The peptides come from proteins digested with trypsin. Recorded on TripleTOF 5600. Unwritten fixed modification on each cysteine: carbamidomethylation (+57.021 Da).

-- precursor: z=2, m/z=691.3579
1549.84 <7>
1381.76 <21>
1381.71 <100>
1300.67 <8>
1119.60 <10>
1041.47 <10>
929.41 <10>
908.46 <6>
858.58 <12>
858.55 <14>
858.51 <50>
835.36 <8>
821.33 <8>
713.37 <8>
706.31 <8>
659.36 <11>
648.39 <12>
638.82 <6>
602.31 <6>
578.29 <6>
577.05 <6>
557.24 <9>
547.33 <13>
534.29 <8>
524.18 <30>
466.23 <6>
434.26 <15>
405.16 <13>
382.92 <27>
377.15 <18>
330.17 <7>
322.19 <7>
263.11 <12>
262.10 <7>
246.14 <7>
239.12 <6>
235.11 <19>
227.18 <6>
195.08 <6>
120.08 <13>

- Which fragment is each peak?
    434.26 y4
  547.33 y5 +I
  648.39 y6 +T
  858.51 y8 +PL
  1119.60 y10 +NM[Oxidation]
  263.11 b2 +DF
  377.15 b3 +N
  524.18 b4 +M[Oxidation]
  835.36 b7 +PLT
  235.11 a2
  120.08 imm. F

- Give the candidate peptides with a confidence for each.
  1) DFNM[Oxidation]PLTISSLK | high

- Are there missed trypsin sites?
  It has none.

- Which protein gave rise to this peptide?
  PDZ and LIM domain protein 5 (Pdlim5, Q8CI51), residues 23 to 34.

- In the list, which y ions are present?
  y4, y5, y6, y8 and y10.

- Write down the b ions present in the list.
  b2, b3, b4 and b7.